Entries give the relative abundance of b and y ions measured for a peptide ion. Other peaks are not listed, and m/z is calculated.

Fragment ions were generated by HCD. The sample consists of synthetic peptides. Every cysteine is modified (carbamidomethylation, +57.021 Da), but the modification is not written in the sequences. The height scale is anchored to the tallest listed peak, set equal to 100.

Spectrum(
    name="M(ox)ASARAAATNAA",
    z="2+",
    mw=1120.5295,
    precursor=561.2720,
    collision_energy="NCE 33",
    mz=np.array([161.092, 219.080, 275.135, 302.647, 306.112, 338.166, 373.684, 376.183, 377.149, 424.208, 447.220, 481.230, 516.748, 533.250, 604.287, 675.324, 745.395, 746.361, 816.432, 847.409, 903.464, 961.452, 974.501, 1032.489]),
    intensity=np.array([65.2, 74.8, 18.8, 7.5, 9.4, 28.5, 57.6, 9.4, 1.2, 53.1, 2.2, 81.8, 63.8, 10.7, 12.3, 52.0, 6.2, 100.0, 11.1, 94.3, 34.7, 81.6, 6.4, 2.5]),
    assignment=["y_2", "b_2", "y_3", "b_6(2+)", "b_3", "b_7(2+)", "b_8(2+)", "y_4", "b_4", "b_9(2+)", "y_5", "b_10(2+)", "b_11(2+)", "b_5", "b_6", "b_7", "y_8", "b_8", "y_9", "b_9", "y_10", "b_10", "y_11", "b_11"]
)

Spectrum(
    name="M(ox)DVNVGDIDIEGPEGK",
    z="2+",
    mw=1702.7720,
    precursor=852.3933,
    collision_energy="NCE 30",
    mz=np.array([147.113, 204.134, 263.070, 362.138, 430.230, 476.181, 487.251, 575.249, 616.294, 632.271, 729.378, 747.298, 844.405, 860.382, 957.489, 975.409, 1072.516, 1088.493, 1129.537, 1217.535, 1228.606, 1342.649, 1441.717, 1556.744]),
    intensity=np.array([2.5, 7.2, 40.1, 56.9, 11.1, 26.6, 37.1, 35.0, 20.7, 2.5, 14.3, 2.7, 20.1, 1.2, 16.6, 2.4, 11.1, 1.1, 100.0, 0.7, 25.3, 40.9, 6.5, 1.0]),
    assignment=["y_1", "y_2", "b_2", "b_3", "y_4", "b_4", "y_5", "b_5", "y_6", "b_6", "y_7", "b_7", "y_8", "b_8", "y_9", "b_9", "y_10", "b_10", "y_11", "b_11", "y_12", "y_13", "y_14", "y_15"]
)

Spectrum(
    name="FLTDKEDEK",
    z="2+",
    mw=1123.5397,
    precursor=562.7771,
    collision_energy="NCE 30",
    mz=np.array([147.113, 261.160, 276.155, 362.207, 391.182, 432.701, 477.234, 489.243, 520.225, 648.320, 763.347, 849.399, 864.395, 977.479, 978.441]),
    intensity=np.array([28.7, 32.8, 40.2, 5.6, 4.8, 26.3, 4.1, 28.4, 5.2, 18.2, 17.5, 35.8, 100.0, 11.0, 11.7]),
    assignment=["y_1", "b_2", "y_2", "b_3", "y_3", "y_7(2+)", "b_4", "y_8(2+)", "y_4", "y_5", "y_6", "b_7", "y_7", "y_8", "b_8"]
)

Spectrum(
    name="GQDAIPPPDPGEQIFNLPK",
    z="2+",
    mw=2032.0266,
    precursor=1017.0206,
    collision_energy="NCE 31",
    mz=np.array([147.113, 186.087, 244.166, 301.114, 357.250, 372.151, 485.235, 571.814, 618.361, 677.854, 726.380, 774.906, 859.504, 1142.620, 1354.700, 1451.753, 1548.806]),
    intensity=np.array([3.2, 2.6, 13.9, 11.2, 2.3, 27.4, 11.1, 4.9, 2.4, 6.8, 41.6, 100.0, 2.4, 41.8, 12.6, 11.8, 55.8]),
    assignment=["y_1", "b_2", "y_2", "b_3", "y_3", "b_4", "b_5", "y_10(2+)", "y_5", "y_12(2+)", "y_13(2+)", "y_14(2+)", "y_7", "y_10", "y_12", "y_13", "y_14"]
)

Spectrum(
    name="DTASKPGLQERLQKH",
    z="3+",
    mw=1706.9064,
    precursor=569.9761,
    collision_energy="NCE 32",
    mz=np.array([156.077, 217.082, 284.172, 288.119, 375.151, 469.762, 503.246, 526.304, 554.815, 603.341, 667.389, 710.905, 712.878, 746.423, 776.926, 938.517, 1051.601, 1205.675]),
    intensity=np.array([100.0, 12.7, 3.5, 5.9, 7.1, 1.4, 2.8, 3.5, 3.1, 64.6, 10.5, 17.7, 4.2, 18.4, 27.6, 1.7, 14.9, 2.3]),
    assignment=["y_1", "b_2", "y_2", "b_3", "b_4", "y_7(2+)", "b_5", "y_8(2+)", "y_9(2+)", "y_10(2+)", "y_11(2+)", "y_12(2+)", "b_13(2+)", "y_13(2+)", "b_14(2+)", "y_7", "y_8", "y_10"]
)

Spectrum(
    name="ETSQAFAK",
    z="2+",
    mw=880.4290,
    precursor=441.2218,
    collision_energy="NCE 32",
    mz=np.array([147.113, 218.150, 365.218, 436.255, 564.314, 651.346, 752.394]),
    intensity=np.array([85.4, 74.4, 52.2, 100.0, 30.4, 87.2, 24.2]),
    assignment=["y_1", "y_2", "y_3", "y_4", "y_5", "y_6", "y_7"]
)

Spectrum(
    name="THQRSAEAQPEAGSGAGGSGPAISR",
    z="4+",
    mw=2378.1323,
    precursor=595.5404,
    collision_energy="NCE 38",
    mz=np.array([175.119, 239.114, 262.151, 272.166, 300.677, 367.172, 369.516, 375.235, 405.696, 412.530, 436.209, 441.215, 446.272, 455.216, 505.244, 523.274, 543.325, 553.771, 600.346, 618.292, 645.296, 653.810, 681.343, 682.321, 687.378, 725.837, 744.400, 754.348, 801.421, 810.385, 872.458, 881.422, 929.480, 1009.481, 1235.576]),
    intensity=np.array([12.6, 16.2, 24.5, 38.8, 9.0, 3.9, 2.4, 17.0, 11.2, 4.0, 3.3, 18.2, 27.7, 1.6, 100.0, 3.4, 58.3, 5.2, 48.7, 30.2, 4.0, 10.0, 6.3, 10.6, 25.2, 4.5, 27.4, 8.9, 60.9, 14.5, 5.7, 22.3, 7.7, 71.2, 3.1]),
    assignment=["y_1", "b_2", "y_2", "y_5(2+)", "y_6(2+)", "b_3", "b_10(3+)", "y_3", "b_7(2+)", "b_11(3+)", "b_12(3+)", "b_8(2+)", "y_4", "b_13(3+)", "b_9(2+)", "b_4", "y_5", "b_10(2+)", "y_6", "b_11(2+)", "b_21(3+)", "b_12(2+)", "b_6", "b_13(2+)", "y_7", "b_14(2+)", "y_8", "b_15(2+)", "y_9", "b_7", "y_10", "b_8", "y_11", "b_9", "b_11"]
)

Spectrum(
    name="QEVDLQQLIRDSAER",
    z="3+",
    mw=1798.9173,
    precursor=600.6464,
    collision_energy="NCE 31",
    mz=np.array([175.119, 258.108, 357.177, 367.183, 375.199, 423.725, 462.231, 480.267, 544.296, 577.258, 608.326, 664.868, 669.854, 713.370, 722.381, 771.915, 836.437]),
    intensity=np.array([9.8, 7.9, 2.8, 4.9, 0.4, 5.9, 9.8, 8.7, 23.7, 2.6, 51.1, 55.7, 1.2, 4.1, 100.0, 64.9, 11.4]),
    assignment=["y_1", "b_2", "b_3", "y_6(2+)", "y_3", "y_7(2+)", "y_4", "y_8(2+)", "y_9(2+)", "y_5", "y_10(2+)", "y_11(2+)", "b_11(2+)", "b_12(2+)", "y_12(2+)", "y_13(2+)", "y_14(2+)"]
)

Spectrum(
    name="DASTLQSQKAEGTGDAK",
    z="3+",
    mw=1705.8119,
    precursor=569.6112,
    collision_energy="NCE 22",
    mz=np.array([187.071, 218.150, 274.103, 375.151, 390.198, 438.725, 480.243, 488.235, 502.754, 515.762, 546.270, 548.267, 580.283, 608.794, 610.299, 616.294, 666.841, 677.310, 717.365, 748.347, 760.881, 831.384]),
    intensity=np.array([30.2, 5.6, 8.4, 1.9, 1.1, 4.1, 2.6, 2.7, 2.2, 2.5, 14.4, 11.2, 2.8, 1.2, 25.4, 2.9, 25.0, 6.4, 35.8, 4.4, 100.0, 1.2]),
    assignment=["b_2", "y_2", "b_3", "b_4", "y_4", "y_9(2+)", "b_9(2+)", "b_5", "y_10(2+)", "b_10(2+)", "y_11(2+)", "y_6", "b_11(2+)", "b_12(2+)", "y_12(2+)", "b_6", "y_13(2+)", "y_7", "y_14(2+)", "y_8", "y_15(2+)", "b_8"]
)

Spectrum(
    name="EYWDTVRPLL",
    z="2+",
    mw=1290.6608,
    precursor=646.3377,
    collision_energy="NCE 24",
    mz=np.array([132.102, 245.186, 293.113, 342.239, 475.722, 479.193, 498.340, 500.285, 524.248, 580.790, 581.816, 594.219, 597.408, 695.267, 698.456, 794.336, 813.483, 950.437, 999.562, 1160.573, 1162.625]),
    intensity=np.array([7.6, 2.7, 39.4, 56.6, 2.0, 9.1, 72.7, 39.4, 1.6, 5.1, 6.9, 6.6, 48.3, 6.0, 60.3, 2.1, 100.0, 31.9, 81.9, 1.4, 1.1]),
    assignment=["y_1", "y_2", "b_2", "y_3", "b_7(2+)", "b_3", "y_4", "y_8(2+)", "b_8(2+)", "b_9(2+)", "y_9(2+)", "b_4", "y_5", "b_5", "y_6", "b_6", "y_7", "b_7", "y_8", "b_9", "y_9"]
)

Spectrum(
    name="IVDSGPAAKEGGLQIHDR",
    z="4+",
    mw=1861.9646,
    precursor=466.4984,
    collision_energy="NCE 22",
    mz=np.array([175.119, 213.160, 270.648, 290.146, 328.187, 334.677, 427.205, 448.241, 464.585, 483.592, 512.602, 513.267, 540.289, 550.945, 576.810, 583.967, 612.328, 647.847, 668.347, 696.373, 724.884, 768.400, 825.913]),
    intensity=np.array([0.7, 12.2, 0.5, 0.5, 1.3, 0.7, 2.3, 1.0, 3.6, 6.9, 9.2, 3.7, 1.7, 100.0, 0.9, 22.4, 1.2, 0.7, 1.0, 2.2, 2.1, 1.7, 0.6]),
    assignment=["y_1", "b_2", "y_4(2+)", "y_2", "b_3", "y_5(2+)", "y_3", "y_8(2+)", "y_13(3+)", "y_14(3+)", "y_15(3+)", "b_11(2+)", "y_4", "y_16(3+)", "y_10(2+)", "y_17(3+)", "y_11(2+)", "y_12(2+)", "y_5", "y_13(2+)", "y_14(2+)", "y_15(2+)", "y_16(2+)"]
)

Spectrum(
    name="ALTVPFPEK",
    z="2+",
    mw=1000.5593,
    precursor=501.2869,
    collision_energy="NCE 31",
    mz=np.array([147.113, 185.128, 276.155, 286.176, 309.168, 358.703, 373.208, 385.245, 520.277, 617.329, 716.398, 817.445, 930.529]),
    intensity=np.array([4.9, 25.7, 2.5, 19.6, 9.4, 0.7, 92.4, 0.8, 8.6, 100.0, 11.5, 28.7, 0.5]),
    assignment=["y_1", "b_2", "y_2", "b_3", "y_5(2+)", "y_6(2+)", "y_3", "b_4", "y_4", "y_5", "y_6", "y_7", "y_8"]
)

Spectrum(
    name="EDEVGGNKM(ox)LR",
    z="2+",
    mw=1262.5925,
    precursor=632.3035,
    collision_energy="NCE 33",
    mz=np.array([175.119, 245.077, 374.119, 396.213, 445.747, 510.269, 567.782, 734.398, 791.419, 890.488]),
    intensity=np.array([13.0, 36.8, 64.2, 29.0, 41.9, 21.1, 29.1, 21.4, 100.0, 27.0]),
    assignment=["y_1", "b_2", "b_3", "y_7(2+)", "y_8(2+)", "y_9(2+)", "y_10(2+)", "y_6", "y_7", "y_8"]
)